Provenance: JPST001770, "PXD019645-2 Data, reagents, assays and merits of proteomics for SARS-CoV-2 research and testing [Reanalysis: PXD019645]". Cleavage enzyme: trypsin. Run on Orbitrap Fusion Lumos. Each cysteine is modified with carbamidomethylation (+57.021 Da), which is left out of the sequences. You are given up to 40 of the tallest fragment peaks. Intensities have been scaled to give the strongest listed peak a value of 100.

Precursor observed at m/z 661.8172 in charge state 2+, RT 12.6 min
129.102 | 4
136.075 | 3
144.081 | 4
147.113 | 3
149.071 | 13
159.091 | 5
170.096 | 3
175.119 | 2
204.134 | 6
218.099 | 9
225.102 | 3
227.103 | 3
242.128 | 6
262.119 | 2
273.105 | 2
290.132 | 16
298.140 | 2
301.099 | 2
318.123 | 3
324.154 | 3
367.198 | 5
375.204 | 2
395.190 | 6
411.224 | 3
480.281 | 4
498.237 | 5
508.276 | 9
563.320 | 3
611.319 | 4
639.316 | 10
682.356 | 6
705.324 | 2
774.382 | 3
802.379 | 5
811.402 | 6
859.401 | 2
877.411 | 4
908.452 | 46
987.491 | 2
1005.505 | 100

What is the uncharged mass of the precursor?
The calculation (m/z − 1.00728) × 2 returns 1321.620 Da.

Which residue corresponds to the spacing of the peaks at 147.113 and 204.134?
The separation is 57.021, consistent with glycine (G) at residue mass 57.021.

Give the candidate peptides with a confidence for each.
WMPPEAIMYGK - 99%

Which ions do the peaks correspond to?
1005.51: y(9) | 908.45: y(8) | 290.13: a(2) | 639.32: internal PPEAIM | 508.28: internal PPEAI | 682.36: y(6) | 811.40: y(7) | 204.13: y(2) | 395.19: internal PPEA | 498.24: y(4) | 367.20: y(3) | 159.09: Imm-W | 611.32: y(5) | 129.10: y(1)-H2O | 147.11: y(1) | 318.12: b(2) | 324.15: internal PPE | 411.22: internal PEAI | 136.08: Imm-Y | 227.10: internal PE | 298.14: internal PEA | 987.49: y(9)-H2O | 705.32: internal PEAIMY

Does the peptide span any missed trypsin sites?
There are none.

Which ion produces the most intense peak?
That's y(9) at m/z 1005.505, in other words the last 9 residues (PPEAIMYGK), charge 1+.

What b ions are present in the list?
b2.